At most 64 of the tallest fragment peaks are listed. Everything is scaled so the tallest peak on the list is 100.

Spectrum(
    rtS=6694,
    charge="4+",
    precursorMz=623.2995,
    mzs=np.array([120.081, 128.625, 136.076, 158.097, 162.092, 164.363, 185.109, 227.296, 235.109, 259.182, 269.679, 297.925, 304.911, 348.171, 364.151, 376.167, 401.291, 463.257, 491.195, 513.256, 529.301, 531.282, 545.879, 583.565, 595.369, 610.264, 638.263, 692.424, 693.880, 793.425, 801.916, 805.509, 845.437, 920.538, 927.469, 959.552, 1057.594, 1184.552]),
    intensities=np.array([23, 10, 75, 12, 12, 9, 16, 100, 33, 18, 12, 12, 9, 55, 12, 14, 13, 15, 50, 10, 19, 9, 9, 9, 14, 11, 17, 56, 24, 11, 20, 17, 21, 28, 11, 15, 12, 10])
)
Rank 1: (+26)-YWDFYSSESLEHDLPGHLLR (highly likely)
Modified residues: an acetaldehyde adduct on the N-terminus
Theoretical neutral mass: 2489.1652 Da
Error: +1.5 ppm
Explained intensity: 58%
Observed mass: 2489.169 Da
Order not shown by the fragments: Y1-W2, S7-E8, S9-E11, L18-R20
Explained peaks: y3+ (401.29), y4++ (269.68), y5+ (595.37), y6+ (692.42), y7+ (805.51), y8+ (920.54), y9+ (1057.59), y9++ (529.30), y12++ (693.88), y14++ (801.92), y15++ (845.44), b2+ (376.17), b3+ (491.20), b4+ (638.26), a1+ (162.09), a2+ (348.17), imm F (120.08), imm Y (136.08)

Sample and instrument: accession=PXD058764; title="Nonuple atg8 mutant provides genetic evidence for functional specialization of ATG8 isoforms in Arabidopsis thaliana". The biological material was derived from Arabidopsis thaliana. Sample conditions: strain: Col-0; material: seedlings, 7-day-old; extract: streptavidin pull-down of biotinylated proteins, on-bead trypsin digest. Cleavage enzyme: trypsin. Instrument and fragmentation method: Orbitrap Exploris 480, HCD.